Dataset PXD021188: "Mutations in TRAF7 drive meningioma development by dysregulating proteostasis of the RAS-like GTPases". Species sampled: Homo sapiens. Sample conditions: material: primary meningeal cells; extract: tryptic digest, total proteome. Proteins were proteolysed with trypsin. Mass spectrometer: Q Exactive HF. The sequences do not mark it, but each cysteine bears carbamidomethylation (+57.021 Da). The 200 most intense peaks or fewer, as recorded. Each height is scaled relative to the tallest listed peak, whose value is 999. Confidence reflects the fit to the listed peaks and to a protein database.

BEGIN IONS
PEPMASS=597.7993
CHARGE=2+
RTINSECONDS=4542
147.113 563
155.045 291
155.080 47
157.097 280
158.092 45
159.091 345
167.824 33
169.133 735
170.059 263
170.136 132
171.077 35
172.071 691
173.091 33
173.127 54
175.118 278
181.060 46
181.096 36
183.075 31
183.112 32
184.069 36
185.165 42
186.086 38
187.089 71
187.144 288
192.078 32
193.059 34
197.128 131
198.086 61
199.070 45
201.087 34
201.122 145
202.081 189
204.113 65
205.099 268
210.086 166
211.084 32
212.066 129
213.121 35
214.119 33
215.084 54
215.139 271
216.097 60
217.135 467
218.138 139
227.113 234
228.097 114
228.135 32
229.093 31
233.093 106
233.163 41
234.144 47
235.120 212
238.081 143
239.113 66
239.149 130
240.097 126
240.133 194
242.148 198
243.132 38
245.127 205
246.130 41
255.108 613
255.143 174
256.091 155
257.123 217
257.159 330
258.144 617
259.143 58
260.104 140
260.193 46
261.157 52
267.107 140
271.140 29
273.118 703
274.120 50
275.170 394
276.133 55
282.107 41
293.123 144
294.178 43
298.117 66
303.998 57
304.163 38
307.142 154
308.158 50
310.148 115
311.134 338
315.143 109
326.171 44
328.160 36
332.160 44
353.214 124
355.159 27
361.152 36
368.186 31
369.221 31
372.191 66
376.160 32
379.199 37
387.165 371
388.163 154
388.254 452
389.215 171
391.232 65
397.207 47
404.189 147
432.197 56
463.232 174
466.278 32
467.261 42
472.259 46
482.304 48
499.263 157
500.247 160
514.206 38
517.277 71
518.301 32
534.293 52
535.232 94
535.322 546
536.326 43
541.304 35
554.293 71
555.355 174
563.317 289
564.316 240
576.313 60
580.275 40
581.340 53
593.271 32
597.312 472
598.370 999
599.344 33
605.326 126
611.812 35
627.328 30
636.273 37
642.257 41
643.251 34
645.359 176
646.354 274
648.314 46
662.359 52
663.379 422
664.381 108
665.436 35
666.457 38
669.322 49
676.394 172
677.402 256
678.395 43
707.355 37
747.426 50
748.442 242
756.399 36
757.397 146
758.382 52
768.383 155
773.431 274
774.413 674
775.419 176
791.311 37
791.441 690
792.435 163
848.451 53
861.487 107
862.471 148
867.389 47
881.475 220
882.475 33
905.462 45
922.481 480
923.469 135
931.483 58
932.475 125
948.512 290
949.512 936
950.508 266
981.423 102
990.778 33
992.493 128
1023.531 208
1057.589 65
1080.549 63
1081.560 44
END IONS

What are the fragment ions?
[(147.113, "y1 +K"), (275.170, "y2 +Q"), (388.254, "y3 +L"), (535.322, "y4 +F"), (663.379, "y5 +Q"), (791.441, "y6 +Q"), (922.481, "y7 +M"), (1023.531, "y8 +T"), (172.071, "b2 +GN"), (273.118, "b3 +T"), (257.159, "y2-H2O"), (258.144, "y2-NH3"), (518.301, "y4-NH3"), (646.354, "y5-NH3"), (774.413, "y6-NH3"), (905.462, "y7-NH3"), (155.045, "b2-NH3"), (255.108, "b3-H2O"), (256.091, "b3-NH3"), (514.206, "b5-H2O"), (642.257, "b6-H2O"), (643.251, "b6-NH3"), (245.127, "a3"), (361.152, "TMQ internal"), (388.163, "MQQ internal"), (389.215, "QFL internal"), (404.189, "QQF internal"), (517.277, "QQFL internal"), (535.232, "MQQF internal"), (246.130, "a3+i"), (274.120, "b3+i"), (536.326, "y4+i"), (664.381, "y5+i"), (775.419, "y6-NH3+i")]

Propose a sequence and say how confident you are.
{"GNTMQQFLQK": "99%"}

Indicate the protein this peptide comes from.
Protein FAM50A (FAM50A, Q14320), residues 220 to 229.

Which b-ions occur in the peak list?
b2 and b3.

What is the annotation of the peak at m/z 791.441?
m/z 791.441 is labelled y6, which refers to the last 6 residues (QQFLQK), charge 1+.

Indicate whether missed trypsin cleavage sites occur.
Missed sites: 0.